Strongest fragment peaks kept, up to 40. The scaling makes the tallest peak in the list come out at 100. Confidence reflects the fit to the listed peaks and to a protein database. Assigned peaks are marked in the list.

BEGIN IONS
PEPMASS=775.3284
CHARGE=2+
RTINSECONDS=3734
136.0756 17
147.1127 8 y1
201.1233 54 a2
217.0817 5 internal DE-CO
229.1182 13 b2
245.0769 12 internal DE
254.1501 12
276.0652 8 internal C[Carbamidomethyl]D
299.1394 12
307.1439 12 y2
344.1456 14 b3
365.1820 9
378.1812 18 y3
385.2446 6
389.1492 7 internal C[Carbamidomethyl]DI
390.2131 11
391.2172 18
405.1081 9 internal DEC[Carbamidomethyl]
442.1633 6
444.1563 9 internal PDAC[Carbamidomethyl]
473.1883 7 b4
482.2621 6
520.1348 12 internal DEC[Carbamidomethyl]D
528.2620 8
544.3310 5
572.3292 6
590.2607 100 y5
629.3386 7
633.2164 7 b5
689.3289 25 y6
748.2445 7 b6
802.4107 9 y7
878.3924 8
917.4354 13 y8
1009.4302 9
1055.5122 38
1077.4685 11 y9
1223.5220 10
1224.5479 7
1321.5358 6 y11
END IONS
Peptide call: DIDEC[Carbamidomethyl]DIVPDAC[Carbamidomethyl]K
Conf.: 0.99
Modified residues: carbamidomethylation on C5 and carbamidomethylation on C12
Precursor error: -0.9 ppm
Intensity explained: 65%
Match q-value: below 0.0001
Measured neutral mass: 1548.642 Da
Residues the ladder does not order: D1-I2, P9-D10

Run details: Material from Homo sapiens was analysed. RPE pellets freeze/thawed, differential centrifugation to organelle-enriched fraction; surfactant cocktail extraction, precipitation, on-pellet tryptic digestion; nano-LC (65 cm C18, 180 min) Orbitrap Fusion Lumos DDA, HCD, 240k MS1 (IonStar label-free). The sample: material: retinal pigment epithelium, organelle-enriched fraction; clinical group: no AMD (Minnesota Grading System stage 1). Proteins were digested with trypsin. The experiment used Orbitrap Fusion Lumos as its mass spectrometer.